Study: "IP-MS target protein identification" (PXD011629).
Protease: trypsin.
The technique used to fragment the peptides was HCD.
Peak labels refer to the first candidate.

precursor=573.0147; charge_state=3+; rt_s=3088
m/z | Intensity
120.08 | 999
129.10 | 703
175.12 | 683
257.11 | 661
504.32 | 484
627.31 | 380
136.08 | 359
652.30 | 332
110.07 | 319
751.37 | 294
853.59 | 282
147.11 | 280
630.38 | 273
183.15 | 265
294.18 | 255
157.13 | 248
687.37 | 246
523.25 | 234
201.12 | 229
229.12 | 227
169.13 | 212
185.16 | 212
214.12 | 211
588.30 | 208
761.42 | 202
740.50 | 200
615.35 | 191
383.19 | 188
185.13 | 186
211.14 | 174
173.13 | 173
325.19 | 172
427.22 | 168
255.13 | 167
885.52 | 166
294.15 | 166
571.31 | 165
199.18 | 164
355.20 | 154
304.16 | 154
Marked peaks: 129.10 = y1-H2O, 652.30 = y5, 751.37 = y6, 853.59 = b8, 147.11 = y1, 687.37 = y6-CH4SO, 523.25 = y4, 588.30 = y5-CH4SO, 740.50 = b7, 294.15 = y2
Candidates, best first:
1. KIKSLVALLVETQM[Oxidation]K | 0.99
Elemental formula: C77H141N19O22S
Theoretical neutral mass: 1716.0219 Da
Mass error: +0.2 ppm
Intensity explained: 26%
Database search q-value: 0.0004
Precursor neutral mass: 1716.022 Da
Stretches of unproven order: K1-A7, T12-Q13